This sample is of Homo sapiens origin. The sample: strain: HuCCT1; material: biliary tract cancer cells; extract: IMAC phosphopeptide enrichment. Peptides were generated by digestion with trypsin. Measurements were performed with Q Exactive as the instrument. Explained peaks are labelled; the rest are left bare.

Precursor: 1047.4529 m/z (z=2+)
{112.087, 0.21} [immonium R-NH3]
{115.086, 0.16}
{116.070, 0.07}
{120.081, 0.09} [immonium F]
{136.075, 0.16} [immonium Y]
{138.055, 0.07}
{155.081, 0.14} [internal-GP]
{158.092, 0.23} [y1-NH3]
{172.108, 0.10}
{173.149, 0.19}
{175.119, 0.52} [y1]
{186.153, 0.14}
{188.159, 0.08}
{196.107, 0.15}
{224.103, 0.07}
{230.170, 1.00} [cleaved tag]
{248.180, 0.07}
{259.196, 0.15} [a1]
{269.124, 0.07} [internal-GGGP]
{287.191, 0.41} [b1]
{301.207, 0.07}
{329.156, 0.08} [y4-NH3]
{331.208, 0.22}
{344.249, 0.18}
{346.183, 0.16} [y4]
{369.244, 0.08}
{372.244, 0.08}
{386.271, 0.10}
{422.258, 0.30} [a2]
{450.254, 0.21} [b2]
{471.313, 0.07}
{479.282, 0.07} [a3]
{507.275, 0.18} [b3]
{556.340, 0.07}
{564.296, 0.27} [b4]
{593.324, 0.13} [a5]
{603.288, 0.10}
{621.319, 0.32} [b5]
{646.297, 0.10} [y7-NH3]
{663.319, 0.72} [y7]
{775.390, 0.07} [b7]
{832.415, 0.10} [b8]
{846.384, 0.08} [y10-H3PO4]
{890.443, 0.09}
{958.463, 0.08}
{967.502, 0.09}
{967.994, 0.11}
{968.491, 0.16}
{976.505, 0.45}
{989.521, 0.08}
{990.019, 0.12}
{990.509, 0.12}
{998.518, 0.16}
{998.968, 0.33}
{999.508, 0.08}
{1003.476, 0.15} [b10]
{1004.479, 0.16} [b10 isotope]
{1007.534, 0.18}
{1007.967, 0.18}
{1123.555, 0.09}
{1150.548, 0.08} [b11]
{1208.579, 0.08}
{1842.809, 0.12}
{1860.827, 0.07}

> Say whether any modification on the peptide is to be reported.
The answer is yes: a TMT 6/10/11-plex tag on the N-terminus and phosphorylation on S14.

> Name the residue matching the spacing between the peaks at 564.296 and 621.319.
The distance between the peaks is 57.023, which fits the residue mass of glycine (G), 57.021.

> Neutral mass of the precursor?
Evaluating 2 × (m/z − 1.00728) gives 2092.891 Da.

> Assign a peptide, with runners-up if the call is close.
(+229.16)-GYGGGPGGGNFGGS(+79.97)PGYGGGR - almost certain, 99%